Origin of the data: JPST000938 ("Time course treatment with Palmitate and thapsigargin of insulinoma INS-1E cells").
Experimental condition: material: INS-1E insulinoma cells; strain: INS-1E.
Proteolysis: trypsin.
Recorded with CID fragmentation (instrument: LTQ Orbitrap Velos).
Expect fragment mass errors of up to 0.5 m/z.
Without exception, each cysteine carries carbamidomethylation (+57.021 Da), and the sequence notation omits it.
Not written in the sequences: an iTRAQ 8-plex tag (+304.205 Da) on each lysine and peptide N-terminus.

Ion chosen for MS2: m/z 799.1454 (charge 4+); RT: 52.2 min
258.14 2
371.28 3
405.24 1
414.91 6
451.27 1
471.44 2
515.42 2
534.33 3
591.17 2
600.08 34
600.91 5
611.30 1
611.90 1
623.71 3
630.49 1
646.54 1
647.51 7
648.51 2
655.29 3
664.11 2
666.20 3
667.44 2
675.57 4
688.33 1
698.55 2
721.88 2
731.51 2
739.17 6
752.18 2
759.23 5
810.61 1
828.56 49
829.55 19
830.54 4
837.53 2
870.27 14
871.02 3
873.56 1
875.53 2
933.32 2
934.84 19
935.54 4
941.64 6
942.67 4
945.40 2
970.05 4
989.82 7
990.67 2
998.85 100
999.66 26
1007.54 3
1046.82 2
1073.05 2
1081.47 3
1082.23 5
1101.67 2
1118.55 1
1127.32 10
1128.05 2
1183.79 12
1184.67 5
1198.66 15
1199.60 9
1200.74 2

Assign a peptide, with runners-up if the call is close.
  TAGLPEGCRETDFEQPCLPTDNLLR - high

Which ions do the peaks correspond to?
  515.42 y4
  731.51 y6
  828.56 y7
  414.91 y7(2+)
  941.64 y8
  471.44 y8(2+)
  1198.66 y10
  600.08 y10(2+)
  664.11 y11(2+)
  534.33 b3
  647.51 b4
  739.17 b11(2+)
  870.27 b13(2+)
  934.84 b14(2+)
  998.85 b15(2+)
  1127.32 b17(2+)
  1183.79 b18(2+)
  648.51 b4+i
  829.55 y7+i
  942.67 y8+i
  1199.60 y10+i